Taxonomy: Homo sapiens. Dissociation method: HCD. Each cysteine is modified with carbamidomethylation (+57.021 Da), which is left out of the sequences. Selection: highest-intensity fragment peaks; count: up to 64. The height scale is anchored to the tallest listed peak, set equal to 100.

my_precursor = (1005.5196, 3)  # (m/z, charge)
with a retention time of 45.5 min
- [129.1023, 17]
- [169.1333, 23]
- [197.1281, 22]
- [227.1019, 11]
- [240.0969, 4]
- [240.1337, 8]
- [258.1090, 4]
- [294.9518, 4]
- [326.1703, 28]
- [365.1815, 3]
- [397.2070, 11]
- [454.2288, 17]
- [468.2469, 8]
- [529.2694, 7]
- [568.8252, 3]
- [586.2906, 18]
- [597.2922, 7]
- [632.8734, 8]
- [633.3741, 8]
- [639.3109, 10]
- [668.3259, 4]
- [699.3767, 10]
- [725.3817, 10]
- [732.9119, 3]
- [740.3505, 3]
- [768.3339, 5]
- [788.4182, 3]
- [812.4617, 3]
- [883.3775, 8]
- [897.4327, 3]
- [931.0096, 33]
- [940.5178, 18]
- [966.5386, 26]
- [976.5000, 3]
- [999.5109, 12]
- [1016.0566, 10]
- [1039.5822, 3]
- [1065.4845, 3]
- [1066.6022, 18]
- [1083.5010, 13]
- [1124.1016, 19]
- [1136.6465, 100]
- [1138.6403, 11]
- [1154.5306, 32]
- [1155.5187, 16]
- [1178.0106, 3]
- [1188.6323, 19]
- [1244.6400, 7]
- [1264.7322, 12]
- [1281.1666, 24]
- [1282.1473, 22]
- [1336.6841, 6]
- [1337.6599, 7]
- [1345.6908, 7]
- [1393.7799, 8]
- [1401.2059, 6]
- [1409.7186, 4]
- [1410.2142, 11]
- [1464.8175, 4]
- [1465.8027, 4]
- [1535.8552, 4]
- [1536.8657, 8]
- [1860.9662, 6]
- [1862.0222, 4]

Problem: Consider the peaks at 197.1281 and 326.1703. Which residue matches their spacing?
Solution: Gap of 129.0422 observed, consistent with residue mass 129.0426 for glutamate (E).

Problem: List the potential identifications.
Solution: PVEQGQEDTVAPEVAAEKPVGALLGPGAER, probability 0.99

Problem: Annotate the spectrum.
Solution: 169.1333 = a2 | 197.1281 = b2 | 227.1019 = internal PE | 240.0969 = internal EQ-H2O | 258.1090 = internal EQ | 326.1703 = b3 | 397.2070 = internal VAPE | 454.2288 = b4 | 468.2469 = internal PEVAA | 529.2694 = y5 | 568.8252 = y12++ | 586.2906 = y6 | 632.8734 = y13++ | 633.3741 = y13++ M+1 | 639.3109 = b6 | 699.3767 = y7 | 732.9119 = y15++ | 812.4617 = y8 | 883.3775 = b8 | 931.0096 = y19++ | 940.5178 = y10 | 966.5386 = y20++ | 999.5109 = precursor-H2O+++ | 1016.0566 = y21++ | 1039.5822 = y11 | 1065.4845 = b10-H2O | 1066.6022 = y22++ | 1083.5010 = b10 | 1124.1016 = y23++ | 1136.6465 = y12 | 1154.5306 = b11 | 1188.6323 = y24++ | 1264.7322 = y13 | 1281.1666 = y26++ | 1336.6841 = y27-NH3++ | 1393.7799 = y14 | 1401.2059 = y28-NH3++ | 1409.7186 = y28++ | 1410.2142 = y28++ M+1 | 1464.8175 = y15 | 1535.8552 = y16

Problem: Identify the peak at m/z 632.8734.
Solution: Ion y13++ is the peak at m/z 632.8734: the last 13 residues (KPVGALLGPGAER), charge 2+.

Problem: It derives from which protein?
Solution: Chromodomain Y-like protein (CDYL, Q9Y232), residues 222 to 251.